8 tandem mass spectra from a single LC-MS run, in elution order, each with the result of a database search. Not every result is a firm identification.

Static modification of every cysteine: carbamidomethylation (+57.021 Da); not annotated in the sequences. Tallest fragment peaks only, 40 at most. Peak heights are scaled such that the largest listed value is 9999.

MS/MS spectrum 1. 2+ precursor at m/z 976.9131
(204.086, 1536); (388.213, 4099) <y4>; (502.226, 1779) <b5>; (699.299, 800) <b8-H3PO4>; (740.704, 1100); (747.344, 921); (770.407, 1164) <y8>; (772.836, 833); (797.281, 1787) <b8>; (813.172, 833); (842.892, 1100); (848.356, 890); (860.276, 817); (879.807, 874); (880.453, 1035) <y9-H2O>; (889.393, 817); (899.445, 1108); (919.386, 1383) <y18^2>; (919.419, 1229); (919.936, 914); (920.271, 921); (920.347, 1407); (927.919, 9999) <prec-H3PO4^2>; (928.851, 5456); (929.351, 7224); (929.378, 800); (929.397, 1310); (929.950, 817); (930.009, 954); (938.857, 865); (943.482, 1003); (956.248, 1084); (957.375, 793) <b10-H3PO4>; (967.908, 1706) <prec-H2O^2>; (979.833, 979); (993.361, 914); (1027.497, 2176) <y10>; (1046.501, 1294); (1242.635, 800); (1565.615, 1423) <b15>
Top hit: DGSNKS(ph)GAEEQGPIDGPSK
Certainty: 0.90
Molecular formula: C75H122N23O36P; Theoretical neutral mass: 1951.8160 Da; Backbone bonds with an ion: 6 of 18; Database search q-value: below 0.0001; Measured neutral mass: 1951.812 Da

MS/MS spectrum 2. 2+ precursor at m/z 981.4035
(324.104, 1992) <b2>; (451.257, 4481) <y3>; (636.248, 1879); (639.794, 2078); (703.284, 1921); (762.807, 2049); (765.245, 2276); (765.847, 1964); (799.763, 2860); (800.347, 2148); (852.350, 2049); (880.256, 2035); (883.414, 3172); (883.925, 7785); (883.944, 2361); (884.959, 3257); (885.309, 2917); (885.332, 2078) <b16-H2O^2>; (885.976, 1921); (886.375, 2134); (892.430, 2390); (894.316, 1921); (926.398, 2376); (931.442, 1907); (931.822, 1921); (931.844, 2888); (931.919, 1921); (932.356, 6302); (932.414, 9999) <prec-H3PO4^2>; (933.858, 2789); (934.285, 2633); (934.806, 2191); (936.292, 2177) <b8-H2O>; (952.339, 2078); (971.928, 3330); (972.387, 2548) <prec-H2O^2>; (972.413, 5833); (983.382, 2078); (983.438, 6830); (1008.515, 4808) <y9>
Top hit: RS(ph)SSSSTT(ph)PTSANSLYR
Certainty: 0.10
Runners-up: RSS(ph)SSSTT(ph)PTSANSLYR (confidence 0.05); RSSS(ph)SSTT(ph)PTSANSLYR (confidence 0.05); RSSSS(ph)STT(ph)PTSANSLYR (confidence 0.05)
Localization is not certain.
Measured neutral mass: 1960.792 Da

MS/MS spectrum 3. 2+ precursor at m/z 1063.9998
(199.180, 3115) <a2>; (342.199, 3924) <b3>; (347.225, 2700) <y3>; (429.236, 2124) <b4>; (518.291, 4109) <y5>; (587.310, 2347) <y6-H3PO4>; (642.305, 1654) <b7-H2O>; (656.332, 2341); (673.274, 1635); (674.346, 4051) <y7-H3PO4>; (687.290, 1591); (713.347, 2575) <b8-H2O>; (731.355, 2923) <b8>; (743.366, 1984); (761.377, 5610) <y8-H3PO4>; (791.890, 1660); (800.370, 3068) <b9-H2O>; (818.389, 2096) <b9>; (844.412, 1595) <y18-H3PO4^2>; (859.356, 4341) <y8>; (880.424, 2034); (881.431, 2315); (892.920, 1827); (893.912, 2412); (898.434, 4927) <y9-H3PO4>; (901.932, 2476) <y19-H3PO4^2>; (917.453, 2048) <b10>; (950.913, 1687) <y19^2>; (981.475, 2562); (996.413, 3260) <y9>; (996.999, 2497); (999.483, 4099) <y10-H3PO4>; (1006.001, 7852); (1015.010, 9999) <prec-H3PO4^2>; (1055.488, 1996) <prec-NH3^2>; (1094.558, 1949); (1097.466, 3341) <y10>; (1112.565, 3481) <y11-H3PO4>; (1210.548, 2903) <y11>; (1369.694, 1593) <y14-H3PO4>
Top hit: LIDSSGSASVLTHSSS(ph)GNSLK
Certainty: 0.95
Molecular formula: C84H144N25O37P; Theoretical neutral mass: 2125.9893 Da; Backbone bonds with an ion: 11 of 20; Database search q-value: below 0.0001; Measured neutral mass: 2125.985 Da

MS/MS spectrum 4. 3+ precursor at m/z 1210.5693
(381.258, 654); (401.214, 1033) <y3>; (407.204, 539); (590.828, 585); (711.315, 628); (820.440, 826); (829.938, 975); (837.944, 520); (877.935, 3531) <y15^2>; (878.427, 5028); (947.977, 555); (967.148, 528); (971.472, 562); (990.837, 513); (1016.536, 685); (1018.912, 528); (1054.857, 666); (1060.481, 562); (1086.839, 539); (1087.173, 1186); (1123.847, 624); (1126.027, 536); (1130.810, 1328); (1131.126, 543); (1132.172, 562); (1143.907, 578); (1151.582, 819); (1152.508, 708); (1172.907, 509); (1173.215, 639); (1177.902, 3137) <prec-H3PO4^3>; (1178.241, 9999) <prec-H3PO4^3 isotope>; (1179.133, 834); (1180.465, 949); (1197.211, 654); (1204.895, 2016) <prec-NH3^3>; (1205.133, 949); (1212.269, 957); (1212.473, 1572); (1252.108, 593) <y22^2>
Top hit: WGQPPS(ph)PTPVPRPPDADPNTPS(ph)PKPLEGRPER
Certainty: 0.30
Runners-up: WGQPPS(ph)PTPVPRPPDADPNT(ph)PSPKPLEGRPER (confidence 0.10); WGQPPSPT(ph)PVPRPPDADPNTPS(ph)PKPLEGRPER (confidence 0.10)
Localization is not certain.
Measured neutral mass: 3628.686 Da

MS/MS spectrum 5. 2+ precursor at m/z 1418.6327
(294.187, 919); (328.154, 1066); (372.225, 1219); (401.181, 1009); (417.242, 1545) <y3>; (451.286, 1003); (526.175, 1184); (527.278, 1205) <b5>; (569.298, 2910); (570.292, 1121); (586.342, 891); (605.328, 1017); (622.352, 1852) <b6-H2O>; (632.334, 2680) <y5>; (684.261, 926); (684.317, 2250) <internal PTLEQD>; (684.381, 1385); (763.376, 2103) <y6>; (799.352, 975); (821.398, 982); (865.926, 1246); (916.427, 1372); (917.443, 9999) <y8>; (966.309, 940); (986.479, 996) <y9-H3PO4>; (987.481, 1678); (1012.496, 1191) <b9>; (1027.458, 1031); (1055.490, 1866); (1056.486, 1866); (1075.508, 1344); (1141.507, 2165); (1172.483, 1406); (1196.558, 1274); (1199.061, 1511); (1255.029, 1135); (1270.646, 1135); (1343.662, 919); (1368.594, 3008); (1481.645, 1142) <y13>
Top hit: SQLPTLEQDGGTQNPVSS(ph)PGMSQELR
Certainty: 0.90
Molecular formula: C113H187N34O47PS; Theoretical neutral mass: 2835.2746 Da; Backbone bonds with an ion: 7 of 25; Measured neutral mass: 2835.251 Da

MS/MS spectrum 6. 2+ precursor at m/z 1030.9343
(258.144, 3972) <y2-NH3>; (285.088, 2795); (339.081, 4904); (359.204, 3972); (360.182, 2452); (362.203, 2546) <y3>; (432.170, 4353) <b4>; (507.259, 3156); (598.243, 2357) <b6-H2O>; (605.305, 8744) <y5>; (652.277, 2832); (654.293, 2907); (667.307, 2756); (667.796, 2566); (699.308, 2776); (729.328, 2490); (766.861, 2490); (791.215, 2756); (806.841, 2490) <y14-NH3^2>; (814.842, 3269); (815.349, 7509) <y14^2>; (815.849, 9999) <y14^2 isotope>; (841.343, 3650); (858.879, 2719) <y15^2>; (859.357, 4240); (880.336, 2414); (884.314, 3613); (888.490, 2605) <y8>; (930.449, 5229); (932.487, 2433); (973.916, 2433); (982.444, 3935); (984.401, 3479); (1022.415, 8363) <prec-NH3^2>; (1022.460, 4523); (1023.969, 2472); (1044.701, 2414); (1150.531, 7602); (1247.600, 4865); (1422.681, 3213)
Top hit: DTQSPSTCS(ph)EGLLGWSQK
Certainty: 0.45
Runners-up: DTQSPS(ph)TCSEGLLGWSQK (confidence 0.30); DTQSPST(ph)CSEGLLGWSQK (confidence 0.15)
Localization is not certain.
Measured neutral mass: 2059.854 Da

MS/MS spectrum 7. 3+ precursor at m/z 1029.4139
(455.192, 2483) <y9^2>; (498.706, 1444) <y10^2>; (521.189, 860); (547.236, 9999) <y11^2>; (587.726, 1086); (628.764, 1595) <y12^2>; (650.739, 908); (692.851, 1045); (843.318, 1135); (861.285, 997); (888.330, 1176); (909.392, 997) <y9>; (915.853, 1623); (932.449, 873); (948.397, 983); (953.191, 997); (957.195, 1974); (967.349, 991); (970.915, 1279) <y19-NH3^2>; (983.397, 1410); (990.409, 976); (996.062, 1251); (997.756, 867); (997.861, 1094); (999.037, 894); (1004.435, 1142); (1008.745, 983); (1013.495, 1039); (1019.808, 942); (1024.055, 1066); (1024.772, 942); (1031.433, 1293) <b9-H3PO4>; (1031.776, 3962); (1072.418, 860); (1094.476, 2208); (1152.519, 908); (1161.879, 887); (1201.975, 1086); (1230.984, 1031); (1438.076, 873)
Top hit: TIS(ph)IDENM(ox)EPSPTGDFYPSPSS(ph)PAAGSR
Certainty: 0.15
Runners-up: TISIDENM(ox)EPS(ph)PTGDFYPSPSS(ph)PAAGSR (confidence 0.15); T(ph)ISIDENM(ox)EPSPTGDFYPSPSS(ph)PAAGSR (confidence 0.10)
Localization is not certain.
Measured neutral mass: 3085.220 Da

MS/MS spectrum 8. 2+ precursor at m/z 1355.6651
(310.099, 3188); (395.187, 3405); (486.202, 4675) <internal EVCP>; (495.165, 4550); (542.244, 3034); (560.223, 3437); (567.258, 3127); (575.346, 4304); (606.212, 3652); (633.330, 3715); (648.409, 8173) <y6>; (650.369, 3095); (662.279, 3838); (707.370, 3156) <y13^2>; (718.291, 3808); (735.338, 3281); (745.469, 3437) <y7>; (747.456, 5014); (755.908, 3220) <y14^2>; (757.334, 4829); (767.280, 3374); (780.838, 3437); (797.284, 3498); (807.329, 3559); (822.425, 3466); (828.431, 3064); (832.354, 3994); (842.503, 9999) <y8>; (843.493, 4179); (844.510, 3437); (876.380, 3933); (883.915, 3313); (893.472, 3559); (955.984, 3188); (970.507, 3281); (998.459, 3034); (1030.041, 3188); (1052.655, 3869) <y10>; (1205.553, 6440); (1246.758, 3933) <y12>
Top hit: ESEVCPVPTNSPS(ph)PPPLPPPPPLPK
Certainty: 0.55
Runners-up: ES(ph)EVCPVPTNSPSPPPLPPPPPLPK (confidence 0.15); ESEVCPVPTNS(ph)PSPPPLPPPPPLPK (confidence 0.15)
Localization is not certain.
Measured neutral mass: 2709.316 Da

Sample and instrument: Sample organism: Homo sapiens. Digestion protease: trypsin. The data come from autoflex.